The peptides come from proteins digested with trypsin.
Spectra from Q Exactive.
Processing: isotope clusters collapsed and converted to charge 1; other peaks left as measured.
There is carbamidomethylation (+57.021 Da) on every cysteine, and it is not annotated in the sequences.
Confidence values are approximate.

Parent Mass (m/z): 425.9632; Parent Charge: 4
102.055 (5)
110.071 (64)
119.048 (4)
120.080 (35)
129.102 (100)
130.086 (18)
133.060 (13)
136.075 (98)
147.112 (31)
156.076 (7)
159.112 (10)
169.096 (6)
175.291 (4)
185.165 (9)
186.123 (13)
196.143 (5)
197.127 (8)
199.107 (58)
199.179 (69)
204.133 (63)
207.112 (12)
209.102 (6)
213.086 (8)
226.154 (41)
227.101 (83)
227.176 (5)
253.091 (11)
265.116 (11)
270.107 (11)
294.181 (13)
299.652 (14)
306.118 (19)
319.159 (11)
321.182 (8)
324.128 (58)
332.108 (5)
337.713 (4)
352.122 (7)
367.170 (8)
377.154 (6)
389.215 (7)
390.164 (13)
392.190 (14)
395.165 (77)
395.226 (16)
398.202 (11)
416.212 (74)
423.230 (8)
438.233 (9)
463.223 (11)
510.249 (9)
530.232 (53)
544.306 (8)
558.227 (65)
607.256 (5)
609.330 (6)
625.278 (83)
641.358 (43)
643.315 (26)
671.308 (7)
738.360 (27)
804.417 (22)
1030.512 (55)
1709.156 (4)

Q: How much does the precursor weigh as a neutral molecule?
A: The calculation (m/z − 1.00728) × 4 returns 1699.824 Da.

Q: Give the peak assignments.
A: 147.112 [y1 +K] | 204.133 [y2 +G] | 319.159 [y3 +D] | 416.212 [y4 +P] | 544.306 [y5 +K] | 641.358 [y6 +P] | 321.182 [y6++] | 804.417 [y7 +Y] | 1030.512 [y9 +PE] | 324.128 [b3 +ADH] | 395.165 [b4 +A] | 558.227 [b5 +Y] | 671.308 [b6 +I] | 643.315 [b11++] | 129.102 [y1-H2O] | 130.086 [y1-NH3] | 186.123 [y2-H2O] | 398.202 [y4-H2O] | 306.118 [b3-H2O] | 377.154 [b4-H2O] | 367.170 [a4] | 530.232 [a5] | 199.107 [internal-PE-CO] | 209.102 [internal-HA] | 213.086 [internal-PD] | 226.154 [internal-PK] | 227.101 [internal-PE] | 253.091 [internal-DH] | 270.107 [internal-PDG] | 389.215 [internal-YPK] | 390.164 [internal-PEY] | 438.233 [internal-PKPD] | 102.055 [immonium E] | 110.071 [immonium H] | 136.075 [immonium Y]

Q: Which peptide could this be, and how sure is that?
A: ADHAYIPEYPKPDGK
Estimated probability: 99%
Other contenders: none in contention